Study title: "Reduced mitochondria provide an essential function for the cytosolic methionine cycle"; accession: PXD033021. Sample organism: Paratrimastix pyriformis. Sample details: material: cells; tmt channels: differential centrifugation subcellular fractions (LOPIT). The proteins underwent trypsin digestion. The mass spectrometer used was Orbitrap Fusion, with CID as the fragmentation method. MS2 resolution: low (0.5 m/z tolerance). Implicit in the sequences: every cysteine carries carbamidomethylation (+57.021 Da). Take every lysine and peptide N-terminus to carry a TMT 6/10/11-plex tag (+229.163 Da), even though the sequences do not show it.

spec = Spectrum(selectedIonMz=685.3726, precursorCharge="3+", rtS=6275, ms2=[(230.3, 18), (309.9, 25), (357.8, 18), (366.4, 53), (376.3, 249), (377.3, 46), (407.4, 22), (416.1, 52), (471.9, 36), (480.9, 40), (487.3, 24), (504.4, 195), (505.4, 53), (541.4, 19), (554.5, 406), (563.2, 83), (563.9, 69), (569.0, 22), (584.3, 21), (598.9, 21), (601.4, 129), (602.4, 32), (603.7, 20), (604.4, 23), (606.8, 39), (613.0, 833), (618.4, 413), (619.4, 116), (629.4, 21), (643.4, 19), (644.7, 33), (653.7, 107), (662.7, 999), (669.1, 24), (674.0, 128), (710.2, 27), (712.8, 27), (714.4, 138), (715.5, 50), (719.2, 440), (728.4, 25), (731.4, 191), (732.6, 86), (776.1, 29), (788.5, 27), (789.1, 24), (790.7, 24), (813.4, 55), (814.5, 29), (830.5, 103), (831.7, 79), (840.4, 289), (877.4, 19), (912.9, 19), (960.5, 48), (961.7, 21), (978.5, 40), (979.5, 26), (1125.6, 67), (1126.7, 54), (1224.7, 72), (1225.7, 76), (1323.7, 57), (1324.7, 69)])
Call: VCEDGSTFVVINQK
ID confidence: 99%
Close rivals: n/a
Calculated mass: 2053.0920 Da; Matched intensity: 80%; Protein's organism: Paratrimastix pyriformis
Identified fragments: y(4)^2+ (366.4), y(1) (376.3), y(1) iso1 (377.3), b(7)-H2O^2+ (480.9), y(2)-NH3 (487.3), y(2) (504.4), y(2) iso1 (505.4), b(8)-H2O^2+ (554.5), b(8)^2+ (563.2), y(3)-NH3 or b(3)-NH3 (601.4), b(9)^2+ (613.0), y(3) or b(3) (618.4), b(10)^2+ (662.7), y(4)-NH3 (714.4), y(4)-NH3 iso1 (715.5), y(11)^2+ or b(11)^2+ (719.2), y(4) (731.4), y(4) iso1 (732.6), b(12)^2+ (776.1), y(5)-NH3 (813.4), y(5)-NH3 iso1 (814.5), y(5) (830.5), b(13)^2+ (840.4), b(6) (877.4), b(7)-H2O (960.5), b(7) (978.5), b(7) iso1 (979.5), b(8) (1125.6), b(8) iso1 (1126.7), b(9) (1224.7), b(10) (1323.7)